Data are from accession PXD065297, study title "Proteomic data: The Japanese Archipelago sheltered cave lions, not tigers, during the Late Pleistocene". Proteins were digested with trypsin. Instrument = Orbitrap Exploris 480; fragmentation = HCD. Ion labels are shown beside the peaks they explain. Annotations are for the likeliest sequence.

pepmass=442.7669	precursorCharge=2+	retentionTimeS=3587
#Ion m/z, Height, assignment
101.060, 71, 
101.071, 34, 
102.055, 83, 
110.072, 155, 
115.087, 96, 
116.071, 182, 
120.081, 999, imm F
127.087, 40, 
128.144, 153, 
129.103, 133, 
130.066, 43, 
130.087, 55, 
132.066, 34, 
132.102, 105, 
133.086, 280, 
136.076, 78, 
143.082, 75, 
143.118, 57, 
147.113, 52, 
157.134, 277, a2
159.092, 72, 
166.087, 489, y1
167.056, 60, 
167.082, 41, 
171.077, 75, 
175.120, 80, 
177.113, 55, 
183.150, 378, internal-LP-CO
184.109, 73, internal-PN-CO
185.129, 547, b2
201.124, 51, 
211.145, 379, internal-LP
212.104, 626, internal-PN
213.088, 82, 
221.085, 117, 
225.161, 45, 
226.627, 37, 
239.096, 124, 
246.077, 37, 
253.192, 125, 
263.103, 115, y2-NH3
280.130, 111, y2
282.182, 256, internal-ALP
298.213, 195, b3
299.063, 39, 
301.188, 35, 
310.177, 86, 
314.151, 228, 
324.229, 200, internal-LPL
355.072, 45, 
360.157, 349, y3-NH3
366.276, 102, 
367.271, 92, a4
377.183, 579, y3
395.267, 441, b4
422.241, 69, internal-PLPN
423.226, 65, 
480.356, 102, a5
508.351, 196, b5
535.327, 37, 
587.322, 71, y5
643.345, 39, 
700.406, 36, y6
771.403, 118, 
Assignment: IALPLPNF
Probability correct: 99%
Modified residues: none
Calculated mass: 883.5167 Da
Explained intensity: 65%
Bond coverage: 6 of 7
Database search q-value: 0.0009
Cleavage: one end was not made by the enzyme
Stretches of unproven order: I1-A2